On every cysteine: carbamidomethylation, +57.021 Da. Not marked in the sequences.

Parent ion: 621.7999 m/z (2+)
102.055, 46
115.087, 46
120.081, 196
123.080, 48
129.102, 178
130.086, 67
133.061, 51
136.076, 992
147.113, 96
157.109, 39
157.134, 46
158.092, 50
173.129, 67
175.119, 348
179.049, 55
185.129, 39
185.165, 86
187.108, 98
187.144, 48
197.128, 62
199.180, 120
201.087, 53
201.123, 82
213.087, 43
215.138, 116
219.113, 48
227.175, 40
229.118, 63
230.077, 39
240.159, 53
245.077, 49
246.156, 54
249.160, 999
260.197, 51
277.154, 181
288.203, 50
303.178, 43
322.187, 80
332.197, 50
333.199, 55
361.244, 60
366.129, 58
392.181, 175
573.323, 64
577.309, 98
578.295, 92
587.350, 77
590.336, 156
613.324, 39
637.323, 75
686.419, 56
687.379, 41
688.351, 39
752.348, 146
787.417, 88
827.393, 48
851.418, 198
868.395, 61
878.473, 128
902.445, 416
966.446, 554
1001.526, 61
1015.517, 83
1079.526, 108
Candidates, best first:
1. YLDVDM[Oxidation]ETLK	firm
PTMs: oxidation on M6 | Formula: C54H87N11O20S | Calculated mass: 1241.5850 Da | Share of listed intensity explained: 62% | Protein match: Otoancorin (Otoa, A0A2B4SUC9) | Location: 881-890 | Protein's organism: Stylophora pistillata | Measured neutral mass: 1241.585 Da
Peak annotations: 249.160 = a2 | 136.076 = Imm-Y | 966.446 = y8 | 902.445 = y8-CH4SO | 851.418 = y7 | 277.154 = b2 | 129.102 = y1-H2O | 392.181 = b3 | 752.348 = y6 | 215.138 = internal TL | 1079.526 = y9 | 147.113 = y1 | 787.417 = y7-CH4SO | 201.123 = internal LD-CO | 637.323 = y5 | 130.086 = y1-NH3 | 573.323 = y5-CH4SO | 229.118 = internal LD | 197.128 = internal TL-H2O | 361.244 = y3 | 260.197 = y2 | 187.144 = internal TL-CO | 102.055 = Imm-E | 688.351 = y6-CH4SO

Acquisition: Taxonomy: Stylophora pistillata. Experimental condition: material: skeleton (cleaned skeletal powder); treatment: BS3 cross-linking; extract: EDTA-insoluble skeletal organic matrix. The digestion used trypsin. Instrument for these spectra: Q Exactive HF.